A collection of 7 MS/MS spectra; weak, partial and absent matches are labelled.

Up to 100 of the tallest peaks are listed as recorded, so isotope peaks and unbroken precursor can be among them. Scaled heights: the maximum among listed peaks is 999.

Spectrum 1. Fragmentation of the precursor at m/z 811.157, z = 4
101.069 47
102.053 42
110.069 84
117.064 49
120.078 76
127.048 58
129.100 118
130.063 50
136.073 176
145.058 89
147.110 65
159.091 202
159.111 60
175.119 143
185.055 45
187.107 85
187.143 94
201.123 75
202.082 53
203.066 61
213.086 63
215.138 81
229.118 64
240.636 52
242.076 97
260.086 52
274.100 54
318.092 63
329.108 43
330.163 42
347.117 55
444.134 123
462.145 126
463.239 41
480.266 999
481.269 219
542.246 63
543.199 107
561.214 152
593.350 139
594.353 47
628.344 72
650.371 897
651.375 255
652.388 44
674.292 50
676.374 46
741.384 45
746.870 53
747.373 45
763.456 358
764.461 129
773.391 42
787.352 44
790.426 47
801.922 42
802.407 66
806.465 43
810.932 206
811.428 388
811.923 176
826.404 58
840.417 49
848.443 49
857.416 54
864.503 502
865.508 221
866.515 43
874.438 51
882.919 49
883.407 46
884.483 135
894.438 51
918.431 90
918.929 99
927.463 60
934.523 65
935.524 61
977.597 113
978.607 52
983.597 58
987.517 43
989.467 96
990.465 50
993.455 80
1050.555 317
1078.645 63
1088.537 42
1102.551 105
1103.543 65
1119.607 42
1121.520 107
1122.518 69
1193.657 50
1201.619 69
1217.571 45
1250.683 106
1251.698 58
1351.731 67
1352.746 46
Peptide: GSDSDVIYRQPDTLDVETGDTLTIGIPAHR, probability 99%
Modifications: none; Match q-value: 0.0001
Identified fragments:
101.07 → immonium Q
102.05 → immonium E
110.07 → immonium H
117.06 → a2
127.05 → b2-H2O
136.07 → immonium Y
145.06 → b2
175.12 → y1
185.06 → internal SD-H2O
187.14 → internal TL-CO
201.12 → internal LD-CO
203.07 → internal SD
213.09 → internal PD
215.14 → internal TL
229.12 → internal LD
240.64 → y4^2+
242.08 → b3-H2O
260.09 → b3
318.09 → internal DSD
329.11 → b4-H2O
330.16 → internal DTL
347.12 → b4
444.13 → b5-H2O
462.15 → b5
463.24 → y4-NH3
480.27 → y4
481.27 → y4 isotope
542.25 → internal PDTLD
543.20 → b6-H2O
561.21 → b6
593.35 → y5
594.35 → y5 isotope
650.37 → y6
651.38 → y6 isotope
674.29 → b7
676.37 → y13^2+
763.46 → y7
764.46 → y7 isotope
790.43 → y15^2+
802.41 → y22^3+
864.50 → y8
865.51 → y8 isotope
866.52 → y8 2nd isotope
977.60 → y9
978.61 → y9 isotope
993.46 → b9
1078.65 → y10
1121.52 → b10
1122.52 → b10 isotope
1193.66 → y11
1250.68 → y12
1251.70 → y12 isotope
1351.73 → y13
1352.75 → y13 isotope

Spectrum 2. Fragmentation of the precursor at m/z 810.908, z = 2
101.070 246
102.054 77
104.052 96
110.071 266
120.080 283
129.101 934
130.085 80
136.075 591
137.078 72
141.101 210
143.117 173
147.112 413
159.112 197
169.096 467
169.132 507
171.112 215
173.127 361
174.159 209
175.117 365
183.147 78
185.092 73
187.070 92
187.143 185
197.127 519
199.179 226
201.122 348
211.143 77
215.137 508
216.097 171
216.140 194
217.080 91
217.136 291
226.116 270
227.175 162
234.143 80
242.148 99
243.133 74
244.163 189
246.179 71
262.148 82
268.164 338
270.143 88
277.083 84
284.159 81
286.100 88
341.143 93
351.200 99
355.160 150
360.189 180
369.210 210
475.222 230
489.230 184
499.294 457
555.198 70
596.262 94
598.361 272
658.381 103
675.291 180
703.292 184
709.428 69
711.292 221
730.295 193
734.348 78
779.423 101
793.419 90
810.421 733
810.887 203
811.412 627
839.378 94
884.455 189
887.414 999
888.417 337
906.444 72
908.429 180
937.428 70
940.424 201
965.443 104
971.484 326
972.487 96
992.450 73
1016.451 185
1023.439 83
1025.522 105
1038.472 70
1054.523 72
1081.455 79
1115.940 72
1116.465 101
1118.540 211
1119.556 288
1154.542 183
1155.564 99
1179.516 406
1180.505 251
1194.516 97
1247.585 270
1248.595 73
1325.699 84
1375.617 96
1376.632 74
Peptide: LLM[Oxidation]EFSGNDVPNLR, probability 99%
Modifications: oxidation on M3; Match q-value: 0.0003
Identified fragments:
102.05 → immonium E
104.05 → immonium M
120.08 → immonium F
175.12 → y1
199.18 → a2
227.18 → b2
499.29 → y4
598.36 → y5
884.46 → y8
908.43 → b8
971.48 → y9
972.49 → y9 isotope
1023.44 → b9
1118.54 → y10
1155.56 → b11-CH4SO
1247.59 → y11
1248.60 → y11 isotope

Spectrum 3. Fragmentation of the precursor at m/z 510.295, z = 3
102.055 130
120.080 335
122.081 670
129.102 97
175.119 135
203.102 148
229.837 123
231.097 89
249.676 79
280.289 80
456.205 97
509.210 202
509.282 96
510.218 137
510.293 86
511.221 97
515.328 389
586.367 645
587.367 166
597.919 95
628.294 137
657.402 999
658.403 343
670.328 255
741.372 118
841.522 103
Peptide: TETAALTAIAALQVR, probability 90%
Modifications: none; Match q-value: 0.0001
Identified fragments:
102.06 → immonium E
175.12 → y1
203.10 → a2
231.10 → b2
456.21 → b5-H2O
510.29 → parent^3+
515.33 → y4
586.37 → y5
587.37 → y5 isotope
657.40 → y6
658.40 → y6 isotope
741.37 → b8-H2O
841.52 → y8

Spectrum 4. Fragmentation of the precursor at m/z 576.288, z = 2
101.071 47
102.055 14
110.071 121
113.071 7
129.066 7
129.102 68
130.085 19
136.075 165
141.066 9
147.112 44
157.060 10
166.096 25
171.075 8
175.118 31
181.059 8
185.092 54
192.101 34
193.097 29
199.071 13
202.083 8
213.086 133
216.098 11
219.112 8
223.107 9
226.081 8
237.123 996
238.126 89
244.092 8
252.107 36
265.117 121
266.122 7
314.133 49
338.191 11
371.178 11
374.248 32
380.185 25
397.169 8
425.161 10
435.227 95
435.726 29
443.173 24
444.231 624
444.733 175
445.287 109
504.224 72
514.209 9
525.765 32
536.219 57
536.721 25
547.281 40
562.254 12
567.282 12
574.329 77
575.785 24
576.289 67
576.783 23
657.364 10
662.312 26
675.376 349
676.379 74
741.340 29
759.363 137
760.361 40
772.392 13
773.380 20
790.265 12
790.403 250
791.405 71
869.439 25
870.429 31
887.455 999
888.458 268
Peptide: TYPDTEAARK, probability 99%
Modifications: none; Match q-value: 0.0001
Identified fragments:
102.06 → immonium E
129.10 → y1-H2O
130.09 → y1-NH3
136.08 → immonium Y
147.11 → y1
185.09 → internal PD-CO
213.09 → internal PD
237.12 → a2
238.13 → a2 isotope
265.12 → b2
266.12 → b2 isotope
314.13 → internal PDT
338.19 → y6^2+
374.25 → y3
435.23 → y8-H2O^2+
435.73 → y8-H2O^2+ isotope
443.17 → internal PDTE
444.23 → y8^2+
444.73 → y8^2+ isotope
445.29 → y4
514.21 → internal PDTEA
525.77 → y9^2+
567.28 → parent-H2O^2+
574.33 → y5
576.29 → parent^2+
657.36 → y6-H2O
675.38 → y6
676.38 → y6 isotope
772.39 → y7-H2O
773.38 → y7-NH3
790.40 → y7
791.41 → y7 isotope
869.44 → y8-H2O
870.43 → y8-NH3
887.46 → y8
888.46 → y8 isotope

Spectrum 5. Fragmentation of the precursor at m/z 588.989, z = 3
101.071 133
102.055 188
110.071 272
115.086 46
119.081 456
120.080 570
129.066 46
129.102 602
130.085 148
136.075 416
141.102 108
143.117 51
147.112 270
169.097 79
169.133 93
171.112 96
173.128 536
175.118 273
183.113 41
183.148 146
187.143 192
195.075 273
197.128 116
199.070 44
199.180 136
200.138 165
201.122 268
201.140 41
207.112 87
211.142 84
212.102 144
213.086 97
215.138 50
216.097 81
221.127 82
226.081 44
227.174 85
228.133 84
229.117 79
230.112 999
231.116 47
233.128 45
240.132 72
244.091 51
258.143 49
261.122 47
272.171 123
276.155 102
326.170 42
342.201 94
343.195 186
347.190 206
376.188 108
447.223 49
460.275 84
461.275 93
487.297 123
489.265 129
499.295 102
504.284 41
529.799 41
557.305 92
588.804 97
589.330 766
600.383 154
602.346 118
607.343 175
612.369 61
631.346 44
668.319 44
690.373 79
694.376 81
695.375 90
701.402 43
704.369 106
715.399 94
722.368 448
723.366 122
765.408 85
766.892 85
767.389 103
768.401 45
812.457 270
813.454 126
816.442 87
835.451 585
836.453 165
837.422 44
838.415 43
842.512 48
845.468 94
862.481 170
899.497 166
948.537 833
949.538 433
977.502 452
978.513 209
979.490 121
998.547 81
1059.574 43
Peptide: NLEDPVVVSPDLGGVVR, probability 90%
Modifications: none; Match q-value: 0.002
Identified fragments:
102.06 → immonium E
175.12 → y1
200.14 → a2
201.14 → a2 isotope
228.13 → b2
487.30 → y5
600.38 → y6
668.32 → b6
715.40 → y7
767.39 → b7
812.46 → y8
813.45 → y8 isotope
899.50 → y9
998.55 → y10

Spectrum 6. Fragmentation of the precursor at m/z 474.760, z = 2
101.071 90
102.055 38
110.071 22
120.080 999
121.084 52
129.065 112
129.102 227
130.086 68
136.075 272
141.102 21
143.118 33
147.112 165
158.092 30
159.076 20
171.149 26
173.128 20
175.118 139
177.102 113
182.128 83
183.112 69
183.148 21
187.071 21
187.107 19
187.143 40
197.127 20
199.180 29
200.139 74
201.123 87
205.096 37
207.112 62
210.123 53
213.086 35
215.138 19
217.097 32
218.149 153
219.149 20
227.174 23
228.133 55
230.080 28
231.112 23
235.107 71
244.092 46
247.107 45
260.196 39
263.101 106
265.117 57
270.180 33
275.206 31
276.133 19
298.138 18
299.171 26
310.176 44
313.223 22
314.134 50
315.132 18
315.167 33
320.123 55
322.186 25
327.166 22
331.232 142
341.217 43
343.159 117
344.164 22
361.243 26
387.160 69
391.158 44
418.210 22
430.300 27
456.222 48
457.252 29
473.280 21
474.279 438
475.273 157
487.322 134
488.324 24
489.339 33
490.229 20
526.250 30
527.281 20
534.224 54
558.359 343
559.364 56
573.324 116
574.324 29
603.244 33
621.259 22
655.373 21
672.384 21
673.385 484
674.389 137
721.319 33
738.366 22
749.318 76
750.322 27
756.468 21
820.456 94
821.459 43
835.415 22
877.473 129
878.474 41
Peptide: AGFDAGVIAK, probability 99%
Modifications: none; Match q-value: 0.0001
Identified fragments:
101.07 → a2
120.08 → immonium F
121.08 → immonium F isotope
129.07 → b2
129.10 → y1-H2O
130.09 → y1-NH3
147.11 → y1
159.08 → internal DA-CO
177.10 → internal GF-CO
187.07 → internal DA
200.14 → y2-H2O
201.12 → y2-NH3
205.10 → internal GF
218.15 → y2
228.13 → internal AGV
235.11 → internal FD-CO
244.09 → internal DAG
263.10 → internal FD
270.18 → internal GVI
276.13 → b3
313.22 → y3-H2O
320.12 → internal GFD
331.23 → y3
341.22 → internal AGVI
343.16 → internal DAGV
344.16 → internal DAGV isotope
391.16 → b4
430.30 → y4
487.32 → y5
488.32 → y5 isotope
558.36 → y6
559.36 → y6 isotope
655.37 → y7-H2O
673.39 → y7
674.39 → y7 isotope
820.46 → y8
821.46 → y8 isotope
877.47 → y9
878.47 → y9 isotope

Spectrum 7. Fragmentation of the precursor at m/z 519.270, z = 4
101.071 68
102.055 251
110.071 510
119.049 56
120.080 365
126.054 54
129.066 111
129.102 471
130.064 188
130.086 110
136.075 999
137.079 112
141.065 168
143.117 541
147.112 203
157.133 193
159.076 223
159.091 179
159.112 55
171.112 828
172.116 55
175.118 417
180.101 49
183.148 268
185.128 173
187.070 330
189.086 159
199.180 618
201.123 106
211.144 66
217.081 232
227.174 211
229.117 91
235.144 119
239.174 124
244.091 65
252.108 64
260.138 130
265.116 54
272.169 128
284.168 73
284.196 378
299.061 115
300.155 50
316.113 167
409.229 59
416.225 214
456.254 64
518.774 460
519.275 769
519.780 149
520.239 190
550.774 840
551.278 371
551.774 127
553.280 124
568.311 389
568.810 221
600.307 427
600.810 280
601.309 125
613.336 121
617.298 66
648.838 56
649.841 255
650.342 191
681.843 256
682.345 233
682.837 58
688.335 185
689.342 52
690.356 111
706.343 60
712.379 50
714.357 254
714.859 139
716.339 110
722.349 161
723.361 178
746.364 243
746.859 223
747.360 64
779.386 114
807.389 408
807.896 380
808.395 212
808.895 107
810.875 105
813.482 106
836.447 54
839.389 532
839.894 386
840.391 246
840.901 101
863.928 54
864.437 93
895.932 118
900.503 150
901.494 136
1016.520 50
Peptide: VALLGEEYVGM[Oxidation]RPTMHVR, probability 80%; or VALLGEEYVGMRPTM[Oxidation]HVR, probability 20%
Identified fragments for the first candidate:
102.06 → immonium E
110.07 → immonium H
136.08 → immonium Y
137.08 → immonium Y isotope
143.12 → a2
171.11 → b2
172.12 → b2 isotope
175.12 → y1
284.20 → b3
300.16 → internal LGE
316.11 → internal GEE
518.77 → y9-CH4SO^2+
550.77 → y9^2+
551.28 → y9^2+ isotope
551.77 → y9^2+ 2nd isotope
568.31 → y10-CH4SO^2+
568.81 → y10-CH4SO^2+ isotope
600.31 → y10^2+
600.81 → y10^2+ isotope
601.31 → y10^2+ 2nd isotope
649.84 → y11-CH4SO^2+
650.34 → y11-CH4SO^2+ isotope
681.84 → y11^2+
682.35 → y11^2+ isotope
712.38 → b7
714.36 → y12-CH4SO^2+
714.86 → y12-CH4SO^2+ isotope
723.36 → y6-NH3
746.36 → y12^2+
746.86 → y12^2+ isotope
747.36 → y12^2+ 2nd isotope
807.39 → y14-CH4SO^2+
807.90 → y14-CH4SO^2+ isotope
808.40 → y14-CH4SO^2+ 2nd isotope
808.90 → y14-CH4SO^2+ 3rd isotope
810.88 → y13^2+
839.39 → y14^2+
839.89 → y14^2+ isotope
840.39 → y14^2+ 2nd isotope
895.93 → y15^2+

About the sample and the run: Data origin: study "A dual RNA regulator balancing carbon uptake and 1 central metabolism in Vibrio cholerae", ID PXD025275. Derived from Vibrio cholerae O1 biovar El Tor str. N16961. Sample conditions: material: cell lysate immunoprecipitate; genotype: wild type with SPA-tagged vcdP over-expression plasmid; treatment: anti-FLAG pull-down; medium: LB; time: mid-log phase. For digestion, trypsin was used. Mass spectrometer: Q Exactive Plus. Fragmentation method: HCD.